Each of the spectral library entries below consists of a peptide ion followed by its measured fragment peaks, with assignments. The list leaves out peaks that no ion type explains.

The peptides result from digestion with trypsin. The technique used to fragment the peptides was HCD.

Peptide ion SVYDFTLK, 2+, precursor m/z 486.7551
72.081	61 (imm(V))
74.061	6 (imm(T))
84.081	23 (imm(K-NH3))
86.097	100 (imm(L/I))
88.040	3 (imm(D))
120.081	36 (imm(F))
129.102	22 (y1-H2O)
130.086	9 (y1-NH3)
136.076	27 (imm(Y))
147.113	14 (y1)
159.113	54 (a2)
169.097	3 (b2-H2O)
187.108	5 (b2)
187.144	4 (int(TL-CO))
197.128	4 (int(TL-H2O))
215.139	4 (int(TL))
260.197	5 (y2)
279.097	5 (int(YD))
508.310	3 (y4)
ID confidence: 0.95

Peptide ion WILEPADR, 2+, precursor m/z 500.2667
70.066	47 (imm(P))
84.045	12 (imm(E-H2O))
86.097	100 (imm(L/I))
102.055	10 (imm(E))
112.087	8 (imm(R-NH3))
141.102	15 (int(PA-CO))
158.093	8 (y1-NH3)
159.092	66 (imm(W))
169.097	7 (int(PA))
175.119	73 (y1)
187.071	5 (int(AD))
229.621	5 (y4++)
272.175	87 (a2)
273.118	7 (y2-NH3)
284.122	8 (int(PAD))
300.171	12 (b2)
441.210	19 (y4-NH3)
458.235	65 (y4)
569.268	6 (y5-H2O)
587.278	12 (y5)
700.363	55 (y6)
813.447	11 (y7)
ID confidence: 0.99

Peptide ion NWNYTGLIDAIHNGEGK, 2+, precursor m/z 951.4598
136.076	100 (imm(Y))
147.112	15 (y1)
159.091	91 (imm(W))
186.123	11 (y2-H2O)
187.107	12 (y2-NH3)
201.123	37 (int(ID-CO))
204.134	19 (y2)
229.118	21 (int(ID))
250.119	16 (int(NY-CO))
252.109	26 (int(HN))
273.134	69 (a2)
278.112	11 (int(NY))
283.118	12 (b2-H2O)
284.102	62 (b2-NH3)
300.153	21 (int(IDA))
301.129	83 (b2)
315.167	15 (y3-H2O)
390.193	18 (y4)
415.172	34 (b3)
438.170	10 (int(HNGE))
504.244	24 (y5)
623.287	11 (y6-H2O)
624.279	16 (y6-NH3)
641.301	66 (y6)
754.379	9 (y7)
825.421	20 (y8)
940.461	17 (y9)
ID confidence: 0.99

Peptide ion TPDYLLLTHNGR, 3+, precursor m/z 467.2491
110.072	31 (imm(H))
112.087	5 (imm(R-NH3))
136.076	100 (imm(Y))
158.092	9 (y1-NH3)
171.113	9 (a2)
175.119	39 (y1)
199.107	3 (b2)
232.139	5 (y2)
242.124	5 (y4++)
292.648	4 (y5++)
346.182	8 (y3)
376.150	9 (int(PDY))
392.181	5 (int(DYL))
483.242	11 (y4)
489.232	3 (int(PDYL))
584.289	15 (y5)
697.374	13 (y6)
810.458	10 (y7)
ID confidence: 0.99